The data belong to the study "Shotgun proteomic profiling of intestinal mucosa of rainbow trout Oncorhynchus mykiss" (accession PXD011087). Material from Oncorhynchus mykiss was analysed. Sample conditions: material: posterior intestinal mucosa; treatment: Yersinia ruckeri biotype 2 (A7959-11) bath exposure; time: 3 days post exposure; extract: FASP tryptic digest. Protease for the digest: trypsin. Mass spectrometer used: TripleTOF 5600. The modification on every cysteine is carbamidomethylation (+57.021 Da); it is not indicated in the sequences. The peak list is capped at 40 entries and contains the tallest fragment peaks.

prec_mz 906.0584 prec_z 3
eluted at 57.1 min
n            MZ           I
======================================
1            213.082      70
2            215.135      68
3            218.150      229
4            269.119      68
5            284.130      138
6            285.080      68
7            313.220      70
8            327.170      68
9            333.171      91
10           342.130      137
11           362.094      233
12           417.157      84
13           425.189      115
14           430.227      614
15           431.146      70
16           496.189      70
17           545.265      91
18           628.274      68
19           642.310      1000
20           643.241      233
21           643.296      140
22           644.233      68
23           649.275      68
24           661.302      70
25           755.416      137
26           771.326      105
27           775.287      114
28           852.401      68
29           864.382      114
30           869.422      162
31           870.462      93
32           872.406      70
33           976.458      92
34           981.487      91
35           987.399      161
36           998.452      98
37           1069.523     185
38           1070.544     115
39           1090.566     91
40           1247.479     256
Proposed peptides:
#1 MDDAEDTKPEDWDVAENIPDPDAK (90%)
Mods: none; Elemental formula: C114H170N28O47S; Backbone bonds with an ion: 8 of 23; Observed mass: 2715.153 Da
Explained peaks:
218.15: y2
333.17: y3
430.23: y4
545.27: y5
642.31: y6
869.42: y8
1069.52: y10
1247.48: b11
852.40: y8-NH3
342.13: int. PED